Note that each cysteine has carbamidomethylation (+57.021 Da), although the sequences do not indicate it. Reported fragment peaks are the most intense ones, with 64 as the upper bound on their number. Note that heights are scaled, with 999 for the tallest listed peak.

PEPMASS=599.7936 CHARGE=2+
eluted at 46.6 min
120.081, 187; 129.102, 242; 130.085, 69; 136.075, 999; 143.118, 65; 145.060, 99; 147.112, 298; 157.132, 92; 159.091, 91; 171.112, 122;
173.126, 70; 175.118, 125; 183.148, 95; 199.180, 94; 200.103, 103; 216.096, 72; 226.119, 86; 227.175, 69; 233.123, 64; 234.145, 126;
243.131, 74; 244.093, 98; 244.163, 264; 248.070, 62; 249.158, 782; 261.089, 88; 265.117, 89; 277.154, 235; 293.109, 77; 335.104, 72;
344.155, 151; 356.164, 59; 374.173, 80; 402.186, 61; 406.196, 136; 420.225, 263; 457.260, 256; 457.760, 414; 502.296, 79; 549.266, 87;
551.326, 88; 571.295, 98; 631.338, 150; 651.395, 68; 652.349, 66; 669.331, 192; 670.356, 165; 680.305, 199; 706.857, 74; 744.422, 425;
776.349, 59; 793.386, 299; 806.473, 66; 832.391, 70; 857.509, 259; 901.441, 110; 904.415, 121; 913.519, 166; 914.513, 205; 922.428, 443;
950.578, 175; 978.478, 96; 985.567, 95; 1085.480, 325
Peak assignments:
m/z 129.102: y1-H2O
m/z 130.085: y1-NH3
m/z 136.075: imm Y
m/z 147.112: y1
m/z 159.091: imm W
m/z 234.145: y2
m/z 243.131: int. EL
m/z 249.158: a2
m/z 261.089: int. ME
m/z 277.154: b2
m/z 356.164: int. ELM-H2O
m/z 374.173: int. ELM
m/z 406.196: b3
m/z 420.225: y3
m/z 549.266: y4
m/z 680.305: y5
m/z 793.386: y6
m/z 904.415: y7-H2O
m/z 922.428: y7
Top candidate: IYELMEWSK (99%)
Calculated mass: 1197.5740 Da
Precursor error: -1.1 ppm
Protein: 26S proteasome non-ATPase regulatory subunit 5 (CELE_F35G12.12, Q20058)
Residues: 241-249
Measured neutral mass: 1197.573 Da
Stretches of unproven order: I1-Y2

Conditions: The sample was obtained from Caenorhabditis elegans. Sample conditions: material: embryos; treatment: heat stress (26 °C); extract: GFP-Trap immunoprecipitation. Enzyme: trypsin. Instrument used: Orbitrap Exploris 480. Fragmentation used: HCD.